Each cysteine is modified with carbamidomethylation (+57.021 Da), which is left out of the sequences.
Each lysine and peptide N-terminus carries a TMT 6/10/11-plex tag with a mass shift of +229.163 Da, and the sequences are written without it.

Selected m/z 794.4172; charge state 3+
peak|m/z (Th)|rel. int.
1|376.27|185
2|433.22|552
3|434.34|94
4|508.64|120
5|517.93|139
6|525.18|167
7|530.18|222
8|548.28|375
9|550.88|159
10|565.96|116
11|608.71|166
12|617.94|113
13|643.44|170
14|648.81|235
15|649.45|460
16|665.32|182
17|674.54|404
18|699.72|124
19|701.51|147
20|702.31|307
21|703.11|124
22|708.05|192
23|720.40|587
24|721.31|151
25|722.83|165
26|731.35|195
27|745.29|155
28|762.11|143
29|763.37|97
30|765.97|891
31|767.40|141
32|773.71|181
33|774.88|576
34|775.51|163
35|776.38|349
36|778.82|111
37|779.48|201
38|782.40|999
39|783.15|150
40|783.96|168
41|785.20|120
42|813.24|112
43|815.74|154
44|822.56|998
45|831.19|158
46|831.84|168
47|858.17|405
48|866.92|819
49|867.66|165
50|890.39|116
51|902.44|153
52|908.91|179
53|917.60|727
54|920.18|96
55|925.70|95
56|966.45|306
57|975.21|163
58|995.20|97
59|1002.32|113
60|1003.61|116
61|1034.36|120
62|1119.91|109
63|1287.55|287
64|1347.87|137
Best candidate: SLVNSCGTADINSLATDGK (99%)
PTMs: only the fixed ones
Elemental formula: C93[13C]8H171N25[15N]2O36S
Monoisotopic mass: 2380.2310 Da
Cleavages seen: 11 of 18
Observed mass: 2380.230 Da
Annotated peaks: 376.27 -> y1 +K | 433.22 -> y2 +G | 548.28 -> y3 +D | 649.45 -> y4 +T | 720.40 -> y5 +A | 517.93 -> y8²⁺ +NSL | 643.44 -> b4 | 890.39 -> b6 +SC | 617.94 -> b10²⁺ | 674.54 -> b11²⁺ +I | 731.35 -> b12²⁺ +N | 774.88 -> b13²⁺ +S | 866.92 -> b15²⁺ +LA | 917.60 -> b16²⁺ +T | 975.21 -> b17²⁺ +D | 1003.61 -> b18²⁺ +G | 665.32 -> b11-H2O²⁺ | 765.97 -> b13-H2O²⁺ | 822.56 -> b14-H2O²⁺ | 858.17 -> b15-H2O²⁺ | 434.34 -> y2 13C | 721.31 -> y5 13C

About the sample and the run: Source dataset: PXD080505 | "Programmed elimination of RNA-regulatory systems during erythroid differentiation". Species in the dataset: Homo sapiens and Mus musculus. Sample details: material: sorted blood reticulocytes; method: TMT multiplexed, SPS-MS3 with FAIMS; fraction: BPRP fraction 05. For digestion, trypsin was used. The peptide ions were fragmented by CID. Fragment m/z values are accurate only to about 0.5.